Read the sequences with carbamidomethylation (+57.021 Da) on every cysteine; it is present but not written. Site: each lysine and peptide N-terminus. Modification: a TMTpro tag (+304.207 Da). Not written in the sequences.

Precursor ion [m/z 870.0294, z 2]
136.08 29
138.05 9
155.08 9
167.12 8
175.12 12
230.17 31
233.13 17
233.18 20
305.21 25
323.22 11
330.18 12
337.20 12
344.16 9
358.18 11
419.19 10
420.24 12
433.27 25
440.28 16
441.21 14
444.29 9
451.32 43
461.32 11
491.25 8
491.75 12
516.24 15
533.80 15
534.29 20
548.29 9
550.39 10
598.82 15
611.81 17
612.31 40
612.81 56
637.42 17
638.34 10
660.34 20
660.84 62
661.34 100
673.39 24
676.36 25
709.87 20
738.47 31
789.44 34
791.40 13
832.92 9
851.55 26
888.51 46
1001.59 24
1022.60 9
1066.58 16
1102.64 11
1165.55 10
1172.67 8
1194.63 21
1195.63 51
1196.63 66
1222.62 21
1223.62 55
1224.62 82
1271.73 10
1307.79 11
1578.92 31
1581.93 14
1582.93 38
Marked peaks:
451.32 → y1
550.39 → y2
637.42 → y3
738.47 → y4
851.55 → y5
433.27 → b1
676.36 → b4
789.44 → b5
888.51 → b6
1001.59 → b7
1102.64 → b8
305.21 → tag ion
Rank 1: QGGELVITSVK
ID confidence: 99%
Modifications: only the fixed ones; Elemental formula: C65[13C]14H137N15[15N]4O23; Theoretical neutral mass: 1738.0486 Da; Precursor mass error: -2.5 ppm; Explained intensity: 21%; Protein match: Secreted frizzled-related protein 2 (SFRP2, Q96HF1); Order taken from the database: G2-E4

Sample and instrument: This one is from Homo sapiens. For digestion, trypsin was used. Note that the data were acquired on Orbitrap Exploris 480 with HCD fragmentation.